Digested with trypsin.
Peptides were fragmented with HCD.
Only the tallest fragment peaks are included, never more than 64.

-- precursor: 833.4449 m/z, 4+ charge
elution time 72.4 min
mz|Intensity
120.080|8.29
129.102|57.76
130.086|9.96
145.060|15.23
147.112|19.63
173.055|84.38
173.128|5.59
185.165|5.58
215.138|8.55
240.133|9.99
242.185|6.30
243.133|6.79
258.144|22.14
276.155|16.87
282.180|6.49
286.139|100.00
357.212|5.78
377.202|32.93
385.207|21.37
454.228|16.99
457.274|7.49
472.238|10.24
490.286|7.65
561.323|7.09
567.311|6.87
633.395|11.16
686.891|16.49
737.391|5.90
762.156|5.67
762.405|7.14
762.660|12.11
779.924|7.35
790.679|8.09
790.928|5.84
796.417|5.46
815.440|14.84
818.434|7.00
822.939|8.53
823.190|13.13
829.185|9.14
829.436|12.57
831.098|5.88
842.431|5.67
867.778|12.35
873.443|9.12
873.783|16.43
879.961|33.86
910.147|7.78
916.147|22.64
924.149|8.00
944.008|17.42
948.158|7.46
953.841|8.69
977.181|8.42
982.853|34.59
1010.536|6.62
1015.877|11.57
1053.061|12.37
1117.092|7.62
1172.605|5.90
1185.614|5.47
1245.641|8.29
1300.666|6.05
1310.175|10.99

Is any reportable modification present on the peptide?
Yes, it carries carbamylation on the N-terminus.

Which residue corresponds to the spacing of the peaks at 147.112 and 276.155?
A gap of 129.043 fits glutamate (E), residue mass 129.043.

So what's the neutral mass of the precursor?
Mass (neutral) 3329.750 Da, computed as (m/z − 1.00728) × 4.

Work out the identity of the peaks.
286.139  b2
173.055  b1
129.102  y1-H2O
982.853  y26³⁺
879.961  y16²⁺
377.202  y3
916.147  y24³⁺
258.144  a2
385.207  b3
147.112  y1
944.008  y17²⁺
454.228  b4-H2O
276.155  y2
686.891  y12²⁺
873.783  y23³⁺ isotope
145.060  a1
815.440  y15²⁺
829.436  precursor-NH3⁴⁺ isotope
1053.061  y19²⁺
762.660  y27⁴⁺ 2nd isotope
1015.877  y27³⁺
472.238  b4
130.086  y1-NH3
829.185  precursor-NH3⁴⁺
873.443  y23³⁺
953.841  y25³⁺
215.138  int. LT
120.080  immonium F
1245.641  y22²⁺
924.149  b24³⁺
490.286  y4
1117.092  y20²⁺
457.274  int. SLKQ
779.924  y14²⁺
762.405  y27⁴⁺ isotope
561.323  y5
567.311  b5-H2O
242.185  int. LK
1300.666  y23-H2O²⁺
1172.605  y21-NH3²⁺
737.391  y26⁴⁺
357.212  b6²⁺
842.431  b14-H2O²⁺
762.156  y27⁴⁺

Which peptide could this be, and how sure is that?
{"(+43.01)-ELVSLKQEQQAFKEAADTERLALQALTEK": 0.99}